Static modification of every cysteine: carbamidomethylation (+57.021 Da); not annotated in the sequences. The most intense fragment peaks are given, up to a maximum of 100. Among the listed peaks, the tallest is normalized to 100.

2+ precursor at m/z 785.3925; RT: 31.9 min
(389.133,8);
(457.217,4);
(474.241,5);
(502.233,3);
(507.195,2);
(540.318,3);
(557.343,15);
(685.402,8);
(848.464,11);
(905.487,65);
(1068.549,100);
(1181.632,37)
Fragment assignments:
a5+	474.241
b5+	502.233
y5-NH3+	540.318
y5+	557.343
y6+	685.402
y7+	848.464
y8+	905.487
y9+	1068.549
y10+	1181.632
ID: AGEMLYGYQPLATR
Match confidence: 0.90
Elemental formula: C70H108N18O21S
Error: +3.0 ppm
Intensity explained: 95%
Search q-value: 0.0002
Precursor neutral mass: 1568.770 Da

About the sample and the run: The sample analysed here came from Arabidopsis thaliana. Sample details: material: rosette leaf, StrepTactin affinity eluate. Proteolytic enzyme: trypsin. These spectra were measured on Q Exactive.